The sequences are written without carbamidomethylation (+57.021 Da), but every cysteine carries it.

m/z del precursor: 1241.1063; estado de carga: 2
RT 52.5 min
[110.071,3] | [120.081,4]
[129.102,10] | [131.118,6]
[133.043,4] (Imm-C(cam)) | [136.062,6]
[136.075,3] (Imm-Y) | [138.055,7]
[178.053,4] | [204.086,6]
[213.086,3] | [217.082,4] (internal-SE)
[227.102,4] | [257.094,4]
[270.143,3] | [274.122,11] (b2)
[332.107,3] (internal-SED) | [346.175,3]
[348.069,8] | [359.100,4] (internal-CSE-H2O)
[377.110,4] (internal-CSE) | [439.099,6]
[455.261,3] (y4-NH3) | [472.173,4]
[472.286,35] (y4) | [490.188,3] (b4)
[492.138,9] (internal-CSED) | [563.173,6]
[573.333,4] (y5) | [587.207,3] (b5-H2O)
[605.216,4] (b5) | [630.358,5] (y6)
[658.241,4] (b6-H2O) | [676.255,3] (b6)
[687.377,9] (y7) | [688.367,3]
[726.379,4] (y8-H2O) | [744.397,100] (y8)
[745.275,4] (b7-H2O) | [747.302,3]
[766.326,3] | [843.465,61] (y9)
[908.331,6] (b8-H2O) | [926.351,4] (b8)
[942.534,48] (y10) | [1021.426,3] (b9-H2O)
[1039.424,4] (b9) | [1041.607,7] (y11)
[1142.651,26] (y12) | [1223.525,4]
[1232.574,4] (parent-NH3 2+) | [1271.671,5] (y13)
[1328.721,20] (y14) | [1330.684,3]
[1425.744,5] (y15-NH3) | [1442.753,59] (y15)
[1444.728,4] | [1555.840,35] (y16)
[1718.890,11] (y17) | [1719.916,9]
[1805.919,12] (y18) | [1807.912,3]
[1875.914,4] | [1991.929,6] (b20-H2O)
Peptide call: LCSEDASYINGETVVVGGGTPSRL
Conf.: 99%
Not ruled out: none
PTMs: only the fixed ones; Mass error: +5.1 ppm; Backbone bonds with an ion: 18 of 23; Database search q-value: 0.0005; From protein: Dehydrogenase/reductase SDR family member 4 (Dhrs4, Q99LB2); Residues: 256-279; Precursor neutral mass: 2480.198 Da; Stretches of unproven order: L1-C2, S3-E4, P21-L24

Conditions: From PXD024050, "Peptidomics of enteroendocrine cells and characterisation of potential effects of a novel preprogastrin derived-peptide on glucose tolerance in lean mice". Sampled organism(s): Mus musculus. Peptidomics of mouse enteroendocrine cells (FACS-purified NeuroD1/YFP-positive cells), gastrointestinal tissue and primary intestinal culture supernatants to identify novel gut-derived peptides. Designs include regional comparison along the gut, basal versus forskolin/IBMX/glucose-stimulated secretion, and lean versus high fat diet-fed mice. Selected candidate peptides were then tested in vivo for effects on glucose tolerance. Measurement was carried out with no protease digestion. The data come from Q Exactive.